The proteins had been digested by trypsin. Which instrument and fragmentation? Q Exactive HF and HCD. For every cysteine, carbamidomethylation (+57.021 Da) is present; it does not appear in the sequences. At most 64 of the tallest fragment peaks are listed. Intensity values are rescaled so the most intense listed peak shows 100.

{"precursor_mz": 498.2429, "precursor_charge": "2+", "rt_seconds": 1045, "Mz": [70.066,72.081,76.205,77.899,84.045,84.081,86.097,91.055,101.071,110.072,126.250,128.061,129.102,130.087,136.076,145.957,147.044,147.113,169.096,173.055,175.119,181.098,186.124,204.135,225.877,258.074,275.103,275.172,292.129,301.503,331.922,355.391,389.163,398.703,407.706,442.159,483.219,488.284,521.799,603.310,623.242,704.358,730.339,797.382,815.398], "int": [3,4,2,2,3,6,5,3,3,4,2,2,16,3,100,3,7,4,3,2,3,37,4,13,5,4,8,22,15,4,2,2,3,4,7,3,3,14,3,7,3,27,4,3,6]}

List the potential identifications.
YQTDGGVAGK (prob. 0.99)

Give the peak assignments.
mz,ion
72.081,imm V
84.045,imm Q-NH3
84.081,imm K-NH3
101.071,imm Q
129.102,y1-H2O
130.087,y1-NH3
136.076,imm Y
147.113,y1
173.055,internal DG
186.124,y2-H2O
204.135,y2
275.103,b2-NH3
275.172,y3
292.129,b2
407.706,y9-H2O(2+)
488.284,y6
603.310,y7
704.358,y8
815.398,y9-NH3

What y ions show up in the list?
y1, y2, y3, y6, y7 and y8.

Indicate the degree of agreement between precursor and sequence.
Theoretical m/z = 498.2433, thus error = -0.7 ppm.

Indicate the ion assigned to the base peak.
m/z 136.076 = imm Y; the immonium ion of tyrosine.

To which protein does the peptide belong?
Immune inhibitor A (OGH68_13245, A0ABY6I6I0), residues 581 to 590.